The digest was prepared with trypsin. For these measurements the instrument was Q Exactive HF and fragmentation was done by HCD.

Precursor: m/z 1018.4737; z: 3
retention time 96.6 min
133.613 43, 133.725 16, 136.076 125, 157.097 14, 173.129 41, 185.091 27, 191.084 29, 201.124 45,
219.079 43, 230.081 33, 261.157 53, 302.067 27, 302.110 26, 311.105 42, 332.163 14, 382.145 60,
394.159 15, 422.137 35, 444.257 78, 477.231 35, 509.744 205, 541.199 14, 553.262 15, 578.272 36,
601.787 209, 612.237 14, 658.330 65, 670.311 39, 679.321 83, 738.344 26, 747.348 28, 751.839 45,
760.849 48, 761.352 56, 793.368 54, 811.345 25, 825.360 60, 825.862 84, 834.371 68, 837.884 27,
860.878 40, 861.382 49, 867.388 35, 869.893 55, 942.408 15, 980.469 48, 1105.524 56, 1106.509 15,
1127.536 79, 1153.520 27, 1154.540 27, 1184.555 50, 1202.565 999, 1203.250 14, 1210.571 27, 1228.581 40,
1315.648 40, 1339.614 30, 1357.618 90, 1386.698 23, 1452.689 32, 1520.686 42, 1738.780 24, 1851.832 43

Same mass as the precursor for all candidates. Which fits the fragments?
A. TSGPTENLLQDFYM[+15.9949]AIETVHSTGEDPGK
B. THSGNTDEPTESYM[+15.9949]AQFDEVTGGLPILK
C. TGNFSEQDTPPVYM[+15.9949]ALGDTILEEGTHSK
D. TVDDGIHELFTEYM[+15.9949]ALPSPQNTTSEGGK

Answer: D, TVDDGIHELFTEYM[+15.9949]ALPSPQNTTSEGGK.

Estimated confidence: 99%
Peak annotations: 261.157 y(3); 477.231 y(5); 578.272 y(6); 679.321 y(7); 793.368 y(8); 509.744 y(10)^2; 1105.524 y(11); 553.262 y(11)^2; 1202.565 y(12); 601.787 y(12)^2; 1315.648 y(13); 658.330 y(13)^2; 1386.698 y(14); 201.124 b(2); 738.344 b(7); 867.388 b(8); 980.469 b(9); 1127.536 b(10); 1228.581 b(11); 1357.618 b(12); 1520.686 b(13); 760.849 b(13)^2; 834.371 b(14)^2; 1738.780 b(15); 869.893 b(15)^2; 1851.832 b(16); 1184.555 y(12)-H2O; 1210.571 b(11)-H2O; 1339.614 b(12)-H2O; 670.311 b(12)-H2O^2; 751.839 b(13)-H2O^2; 825.360 b(14)-H2O^2; 860.878 b(15)-H2O^2; 173.129 a(2); 157.097 PS-CO internal; 185.091 PS internal; 191.084 M[+15.9949]A-CO internal; 219.079 M[+15.9949]A internal; 311.105 YM[+15.9949] internal; 332.163 M[+15.9949]AL internal; 382.145 YM[+15.9949]A internal; 394.159 TEY internal; 541.199 TEYM[+15.9949] internal; 136.076 Y immonium; 761.352 b(13)^2 13C; 825.862 b(14)-H2O^2 13C; 861.382 b(15)-H2O^2 13C